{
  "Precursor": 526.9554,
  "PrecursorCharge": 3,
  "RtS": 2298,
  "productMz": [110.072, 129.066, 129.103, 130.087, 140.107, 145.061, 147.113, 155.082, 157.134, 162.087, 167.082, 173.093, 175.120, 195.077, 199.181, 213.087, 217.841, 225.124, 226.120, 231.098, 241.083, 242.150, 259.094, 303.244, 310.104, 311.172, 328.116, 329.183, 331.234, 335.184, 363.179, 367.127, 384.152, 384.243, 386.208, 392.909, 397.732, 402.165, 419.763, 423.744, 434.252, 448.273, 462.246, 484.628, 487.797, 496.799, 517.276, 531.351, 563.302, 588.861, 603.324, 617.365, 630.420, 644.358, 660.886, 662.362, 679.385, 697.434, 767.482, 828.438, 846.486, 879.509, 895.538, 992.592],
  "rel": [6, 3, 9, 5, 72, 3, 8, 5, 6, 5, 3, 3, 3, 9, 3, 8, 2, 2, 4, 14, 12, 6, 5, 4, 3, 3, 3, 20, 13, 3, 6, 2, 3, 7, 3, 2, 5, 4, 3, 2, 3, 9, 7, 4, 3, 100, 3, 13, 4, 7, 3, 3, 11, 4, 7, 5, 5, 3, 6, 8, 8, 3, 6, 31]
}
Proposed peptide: EESGK(+56.03)PGAHVTVK(+56.03)K
Certainty: good
Next best: nothing close
PTMs: propionylation on K5 and propionylation on K13
Elemental formula: C69H115N19O23
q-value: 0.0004
Measured neutral mass: 1577.844 Da
Residues whose order the peaks leave open: T11-V12
Peak labels: [(147.113, "y1 +K"), (331.234, "y2 +K(+56.03)"), (531.351, "y4 +TV"), (630.420, "y5 +V"), (767.482, "y6 +H"), (384.243, "y6²⁺"), (419.763, "y7²⁺ +A"), (895.538, "y8 +G"), (448.273, "y8²⁺"), (992.592, "y9 +P"), (496.799, "y9²⁺"), (588.861, "y10²⁺ +K(+56.03)"), (617.365, "y11²⁺ +G"), (660.886, "y12²⁺ +S"), (259.094, "b2 +EE"), (129.103, "y1-H2O"), (130.087, "y1-NH3"), (487.797, "y9-H2O²⁺"), (241.083, "b2-H2O"), (328.116, "b3-H2O"), (231.098, "a2"), (129.066, "GA internal"), (145.061, "SG internal"), (155.082, "PG internal"), (226.120, "PGA internal"), (242.150, "GK(+56.03) internal"), (311.172, "SGK(+56.03)-H2O internal"), (329.183, "SGK(+56.03) internal"), (363.179, "PGAH internal"), (462.246, "PGAHV internal"), (110.072, "H immonium")]

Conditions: The sample was obtained from Homo sapiens. Sample conditions: strain: U2OS; material: cells (histone gel bands from total extract). Protease: trypsin. Peptides were fragmented with HCD and the spectra were recorded on Q Exactive HF.